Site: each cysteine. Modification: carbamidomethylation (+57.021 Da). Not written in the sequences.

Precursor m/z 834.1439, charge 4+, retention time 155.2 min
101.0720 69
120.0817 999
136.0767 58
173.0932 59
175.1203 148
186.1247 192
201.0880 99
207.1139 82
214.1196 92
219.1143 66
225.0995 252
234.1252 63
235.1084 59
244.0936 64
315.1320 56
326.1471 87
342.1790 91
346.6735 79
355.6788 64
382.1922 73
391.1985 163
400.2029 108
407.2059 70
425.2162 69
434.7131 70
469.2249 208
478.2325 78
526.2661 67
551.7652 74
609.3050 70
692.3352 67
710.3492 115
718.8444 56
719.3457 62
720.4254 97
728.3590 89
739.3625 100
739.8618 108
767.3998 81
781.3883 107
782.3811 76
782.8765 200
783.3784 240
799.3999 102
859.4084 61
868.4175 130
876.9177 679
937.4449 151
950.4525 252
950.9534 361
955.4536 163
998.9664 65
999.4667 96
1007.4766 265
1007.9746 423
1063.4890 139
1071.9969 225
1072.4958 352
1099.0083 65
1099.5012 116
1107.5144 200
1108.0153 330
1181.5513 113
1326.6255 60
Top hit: SHTVTTTASSFAENFSTSSSSFAYDREFLR (99%)
Modified residues: none
Monoisotopic mass: 3332.5222 Da
Share of listed intensity explained: 83%
Cleavages seen: 15 of 29
Protein match: CKLF-like MARVEL transmembrane domain-containing protein 8 (CMTM8, Q8IZV2)
Species: Homo sapiens
Precursor neutral mass: 3332.546 Da
Ions assigned: {"120.0817": "imm F", "136.0767": "imm Y", "173.0932": "internal TA", "175.1203": "y1", "201.0880": "internal AE", "207.1139": "internal SF-CO", "219.1143": "internal FA", "225.0995": "b2", "235.1084": "internal SF", "244.0936": "internal EN", "315.1320": "internal AEN", "326.1471": "b3", "355.6788": "b7-H2O(2+)", "391.1985": "b8-H2O(2+)", "400.2029": "b8(2+)", "407.2059": "b4-H2O", "425.2162": "b4", "434.7131": "b9-H2O(2+)", "478.2325": "b10-H2O(2+)", "526.2661": "b5", "551.7652": "b11-H2O(2+)", "609.3050": "b6-H2O", "710.3492": "b7-H2O", "720.4254": "y5", "728.3590": "b7", "739.3625": "y12(2+)", "739.8618": "y12(2+) 13C", "781.3883": "b8-H2O", "782.8765": "y13(2+)", "783.3784": "y13(2+) 13C", "799.3999": "b8", "868.4175": "b9-H2O", "876.9177": "y15(2+)", "950.4525": "y16(2+)", "950.9534": "y16(2+) 13C", "955.4536": "b10-H2O", "998.9664": "y17-NH3(2+)", "999.4667": "y17-NH3(2+) 13C", "1007.4766": "y17(2+)", "1007.9746": "y17(2+) 13C", "1063.4890": "y18-NH3(2+)", "1071.9969": "y18(2+)", "1072.4958": "y18(2+) 13C", "1099.0083": "y19-NH3(2+)", "1099.5012": "y19-NH3(2+) 13C", "1107.5144": "y19(2+)", "1108.0153": "y19(2+) 13C"}

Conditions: The sample analysed here came from Homo sapiens. Sample conditions: method: Q Exactive, LC-MS/MS. enzyme=trypsin. Frag. method: HCD.